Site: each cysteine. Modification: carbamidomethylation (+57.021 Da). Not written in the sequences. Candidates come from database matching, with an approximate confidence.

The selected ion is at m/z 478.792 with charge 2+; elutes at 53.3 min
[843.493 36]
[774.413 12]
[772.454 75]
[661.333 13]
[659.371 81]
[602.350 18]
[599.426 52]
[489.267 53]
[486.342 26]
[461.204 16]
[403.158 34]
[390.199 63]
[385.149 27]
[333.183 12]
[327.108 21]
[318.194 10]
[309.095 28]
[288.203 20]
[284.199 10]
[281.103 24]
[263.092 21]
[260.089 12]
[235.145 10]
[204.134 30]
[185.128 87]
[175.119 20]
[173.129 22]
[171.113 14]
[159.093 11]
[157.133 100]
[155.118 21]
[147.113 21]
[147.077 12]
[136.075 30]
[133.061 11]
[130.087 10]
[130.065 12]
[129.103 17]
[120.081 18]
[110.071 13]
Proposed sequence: LALGLVGEGK (0.99)
Mods: none | Backbone bonds with an ion: 8 of 9 | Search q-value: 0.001 | From protein: Histidine ammonia-lyase (HAL, P42357) | Measured neutral mass: 955.569 Da | Specificity: one end was not made by the enzyme | Order not fixed by the main ion series: G7-E8
Identified fragments: 129.10: y1-H2O, 130.09: y1-NH3, 147.11: y1, 157.13: a2, 171.11: internal LG, 185.13: b2, 204.13: y2, 284.20: internal LGL, 390.20: y4, 489.27: y5, 602.35: y6, 659.37: y7, 772.45: y8, 843.49: y9

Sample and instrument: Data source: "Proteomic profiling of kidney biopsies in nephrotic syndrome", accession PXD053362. Source species: Homo sapiens. The sample: material: laser-microdissected kidney biopsy tissue (FFPE); clinical group: idiopathic nephrotic syndrome. Proteolytic enzyme: trypsin. Spectra from Orbitrap Exploris 480, fragmentation method HCD.